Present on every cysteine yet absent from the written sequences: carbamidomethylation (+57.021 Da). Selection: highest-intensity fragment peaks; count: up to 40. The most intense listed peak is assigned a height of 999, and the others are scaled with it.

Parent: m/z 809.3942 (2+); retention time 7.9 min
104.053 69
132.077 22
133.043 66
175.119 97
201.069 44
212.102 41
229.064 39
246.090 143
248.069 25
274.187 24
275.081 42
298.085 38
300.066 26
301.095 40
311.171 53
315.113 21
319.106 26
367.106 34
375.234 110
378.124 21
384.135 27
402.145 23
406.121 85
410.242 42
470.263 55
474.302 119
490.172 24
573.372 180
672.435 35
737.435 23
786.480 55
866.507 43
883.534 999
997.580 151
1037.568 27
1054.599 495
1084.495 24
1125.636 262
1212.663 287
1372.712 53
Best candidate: MNCSAGNPNVVVTVR (very strong, 99%)
PTMs: only the fixed ones
Elemental formula: C65H112N22O22S2
Share of listed intensity explained: 90%
Precursor neutral mass: 1616.774 Da
Matched peaks:
104.053 69 imm. M
132.077 22 unassigned
133.043 66 imm. C(cam)
175.119 97 y1
201.069 44 unassigned
212.102 41 int. NP
229.064 39 b2-NH3
246.090 143 b2
248.069 25 int. CS
274.187 24 y2
275.081 42 int. NC
298.085 38 unassigned
300.066 26 unassigned
301.095 40 int. CSA-H2O
311.171 53 int. PNV
315.113 21 unassigned
319.106 26 int. CSA
367.106 34 unassigned
375.234 110 y3
378.124 21 a3
384.135 27 unassigned
402.145 23 unassigned
406.121 85 b3
410.242 42 int. PNVV
470.263 55 unassigned
474.302 119 y4
490.172 24 unassigned
573.372 180 y5
672.435 35 y6
737.435 23 unassigned
786.480 55 y7
866.507 43 y8-NH3
883.534 999 y8
997.580 151 y9
1037.568 27 y10-NH3
1054.599 495 y10
1084.495 24 unassigned
1125.636 262 y11
1212.663 287 y12
1372.712 53 unassigned

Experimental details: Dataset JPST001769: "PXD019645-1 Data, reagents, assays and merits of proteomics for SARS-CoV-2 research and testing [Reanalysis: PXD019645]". Digestion protease: trypsin. Acquisition was done on Orbitrap Fusion Lumos.